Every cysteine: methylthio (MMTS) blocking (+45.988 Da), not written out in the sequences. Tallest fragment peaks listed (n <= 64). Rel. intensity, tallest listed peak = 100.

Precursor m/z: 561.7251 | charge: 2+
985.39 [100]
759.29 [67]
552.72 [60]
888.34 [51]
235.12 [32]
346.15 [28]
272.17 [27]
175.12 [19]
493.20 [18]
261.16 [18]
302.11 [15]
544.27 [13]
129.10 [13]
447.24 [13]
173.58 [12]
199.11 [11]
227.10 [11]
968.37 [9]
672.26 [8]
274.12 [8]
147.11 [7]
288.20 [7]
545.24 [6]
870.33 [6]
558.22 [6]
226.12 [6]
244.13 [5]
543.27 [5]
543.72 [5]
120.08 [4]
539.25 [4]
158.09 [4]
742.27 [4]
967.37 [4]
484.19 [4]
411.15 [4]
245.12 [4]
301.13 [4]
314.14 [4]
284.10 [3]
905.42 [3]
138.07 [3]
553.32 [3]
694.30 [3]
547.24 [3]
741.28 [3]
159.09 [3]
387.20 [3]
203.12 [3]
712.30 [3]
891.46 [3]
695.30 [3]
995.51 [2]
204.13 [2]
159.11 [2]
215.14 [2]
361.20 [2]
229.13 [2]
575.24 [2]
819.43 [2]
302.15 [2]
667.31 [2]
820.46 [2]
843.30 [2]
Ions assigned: [(175.12, "y1"), (411.15, "y3"), (558.22, "y4"), (672.26, "y5"), (759.29, "y6"), (888.34, "y7"), (985.39, "y8"), (493.20, "y8²⁺"), (235.12, "b2"), (712.30, "b6"), (158.09, "y1-NH3"), (245.12, "y2-NH3"), (741.28, "y6-H2O"), (742.27, "y6-NH3"), (870.33, "y7-H2O"), (967.37, "y8-H2O"), (968.37, "y8-NH3"), (484.19, "y8-H2O²⁺"), (346.15, "b3-H2O"), (274.12, "b5-H2O²⁺"), (694.30, "b6-H2O"), (843.30, "b7-H2O"), (552.72, "precursor-H2O²⁺"), (199.11, "internal-PE-CO"), (227.10, "internal-PE"), (314.14, "internal-PES"), (120.08, "F immonium")]
Match: HPESNFCSR (99%)
Modified residues: only the fixed ones
Calculated monoisotopic mass: 1121.4382 Da
Intensity explained: 69%
Species: Mus musculus
Measured neutral mass: 1121.436 Da
Residues whose order the peaks leave open: C7-S8

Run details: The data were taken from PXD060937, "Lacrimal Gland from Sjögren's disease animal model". Biological source: Mus musculus. Recorded for this sample: material: lacrimal gland; strain: NOR/LtJ (NOD-derived); health: Sjögren's disease model (dry eye); time: 38 weeks of age; extract: urea lysate, S-Trap tryptic digest. The sample was digested using trypsin. The instrument was Orbitrap Fusion ETD, and the fragmentation method was HCD.